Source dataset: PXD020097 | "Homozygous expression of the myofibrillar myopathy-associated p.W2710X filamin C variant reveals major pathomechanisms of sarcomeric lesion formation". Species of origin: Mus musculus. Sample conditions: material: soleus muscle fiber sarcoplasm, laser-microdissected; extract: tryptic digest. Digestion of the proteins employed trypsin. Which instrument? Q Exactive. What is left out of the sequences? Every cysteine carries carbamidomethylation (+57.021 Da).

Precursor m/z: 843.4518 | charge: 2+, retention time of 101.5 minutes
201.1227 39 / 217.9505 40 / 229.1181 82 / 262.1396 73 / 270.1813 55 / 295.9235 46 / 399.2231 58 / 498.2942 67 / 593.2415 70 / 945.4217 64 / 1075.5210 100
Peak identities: 1075.52 = y9, 229.12 = internal VE, 262.14 = y2, 593.24 = y5, 498.29 = b5, 945.42 = y8-NH3, 399.22 = b4, 270.18 = b3, 201.12 = internal LS
Possible sequences:
  GLVEVIIQQLSEDDK, 90%
PTMs: none; Chemical formula: C73H124N18O27; Calculated mass: 1684.8883 Da; Mass error: +0.4 ppm; Matched intensity: 88%; From protein: Myomesin-3 (Myom3, A2ABU4); Protein's organism: Mus musculus; Precursor neutral mass: 1684.889 Da